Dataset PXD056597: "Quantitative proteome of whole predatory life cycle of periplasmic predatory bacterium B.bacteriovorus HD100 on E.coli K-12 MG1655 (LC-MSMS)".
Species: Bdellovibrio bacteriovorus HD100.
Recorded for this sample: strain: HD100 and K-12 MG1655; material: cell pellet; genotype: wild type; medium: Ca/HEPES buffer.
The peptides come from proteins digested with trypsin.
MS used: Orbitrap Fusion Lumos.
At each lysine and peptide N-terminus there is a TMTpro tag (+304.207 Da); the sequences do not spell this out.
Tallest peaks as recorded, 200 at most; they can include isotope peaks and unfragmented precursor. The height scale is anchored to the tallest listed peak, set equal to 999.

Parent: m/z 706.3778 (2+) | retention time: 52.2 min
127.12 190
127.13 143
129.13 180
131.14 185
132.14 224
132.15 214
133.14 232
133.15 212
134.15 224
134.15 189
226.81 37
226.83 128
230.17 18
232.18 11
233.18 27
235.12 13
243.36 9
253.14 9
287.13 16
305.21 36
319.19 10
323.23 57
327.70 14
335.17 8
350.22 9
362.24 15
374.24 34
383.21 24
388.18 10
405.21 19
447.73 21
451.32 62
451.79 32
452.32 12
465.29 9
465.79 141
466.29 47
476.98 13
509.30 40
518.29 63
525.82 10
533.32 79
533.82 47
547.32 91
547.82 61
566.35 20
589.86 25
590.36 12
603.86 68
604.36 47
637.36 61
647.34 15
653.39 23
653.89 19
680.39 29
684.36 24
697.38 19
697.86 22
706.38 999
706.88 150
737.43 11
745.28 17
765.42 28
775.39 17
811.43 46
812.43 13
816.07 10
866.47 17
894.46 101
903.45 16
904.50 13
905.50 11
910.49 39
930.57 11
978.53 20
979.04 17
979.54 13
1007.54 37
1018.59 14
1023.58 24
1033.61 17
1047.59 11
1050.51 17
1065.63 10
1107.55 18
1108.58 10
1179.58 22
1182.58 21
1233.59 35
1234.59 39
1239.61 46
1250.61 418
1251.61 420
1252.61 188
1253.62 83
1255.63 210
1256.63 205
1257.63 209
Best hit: GFQQELTER - 99%
Mods: only the fixed ones; Molecular formula: C55[13C]7H99N15[15N]2O20; Explained intensity: 51%; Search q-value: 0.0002; From protein: Uncharacterized protein (Bd2903, Q6MJ80); Protein positions: 108-116; Protein's organism: Bdellovibrio bacteriovorus; Residues whose order the peaks leave open: E8-R9
Fragment annotation: [(405.21, "y3"), (518.29, "y4"), (647.34, "y5"), (775.39, "y6"), (903.45, "y7"), (1050.51, "y8"), (362.24, "b1"), (509.30, "b2"), (637.36, "b3"), (765.42, "b4"), (894.46, "b5"), (1007.54, "b6"), (1108.58, "b7"), (287.13, "y2-NH3"), (388.18, "y3-NH3"), (737.43, "a4"), (866.47, "a5"), (697.38, "precursor-H2O(2+)"), (697.86, "precursor-NH3(2+)"), (706.38, "precursor(2+)"), (305.21, "cleaved tag"), (127.12, "reporter"), (127.13, "reporter"), (129.13, "reporter"), (131.14, "reporter"), (132.14, "reporter"), (132.15, "reporter"), (133.14, "reporter"), (133.15, "reporter"), (134.15, "reporter"), (134.15, "reporter"), (706.88, "precursor(2+) 13C")]